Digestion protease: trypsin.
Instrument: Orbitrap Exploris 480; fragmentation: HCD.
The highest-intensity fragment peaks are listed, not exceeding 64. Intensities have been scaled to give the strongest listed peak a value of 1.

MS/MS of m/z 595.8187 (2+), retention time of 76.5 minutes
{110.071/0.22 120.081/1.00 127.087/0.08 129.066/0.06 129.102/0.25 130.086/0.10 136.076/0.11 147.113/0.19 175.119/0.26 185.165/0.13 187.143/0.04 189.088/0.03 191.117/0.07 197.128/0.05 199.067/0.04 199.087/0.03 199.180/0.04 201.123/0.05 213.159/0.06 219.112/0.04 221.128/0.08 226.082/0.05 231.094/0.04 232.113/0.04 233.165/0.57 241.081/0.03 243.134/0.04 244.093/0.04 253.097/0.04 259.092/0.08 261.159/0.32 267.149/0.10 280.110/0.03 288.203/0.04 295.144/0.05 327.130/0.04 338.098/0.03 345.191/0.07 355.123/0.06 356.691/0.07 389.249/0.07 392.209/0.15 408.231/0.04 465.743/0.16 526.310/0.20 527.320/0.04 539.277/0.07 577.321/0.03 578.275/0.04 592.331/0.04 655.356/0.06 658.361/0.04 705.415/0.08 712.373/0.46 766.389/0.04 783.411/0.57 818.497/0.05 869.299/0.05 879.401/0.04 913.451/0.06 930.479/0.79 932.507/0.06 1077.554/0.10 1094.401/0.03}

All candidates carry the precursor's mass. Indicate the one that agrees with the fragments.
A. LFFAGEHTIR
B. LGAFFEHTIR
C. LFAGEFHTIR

Candidate A. Matches among the b and y ions: 15 for A, 7 for B and 9 for C.

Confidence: near certain
Fragment ions: 175.119 is y1; 288.203 is y2; 389.249 is y3; 526.310 is y4; 655.356 is y5; 712.373 is y6; 356.691 is y6++; 783.411 is y7; 392.209 is y7++; 930.479 is y8; 465.743 is y8++; 1077.554 is y9; 539.277 is y9++; 261.159 is b2; 408.231 is b3; 766.389 is y7-NH3; 913.451 is y8-NH3; 233.165 is a2; 129.066 is AG internal; 191.117 is FA-CO internal; 219.112 is FA internal; 267.149 is FF-CO internal; 295.144 is FF internal; 110.071 is immonium H; 120.081 is immonium F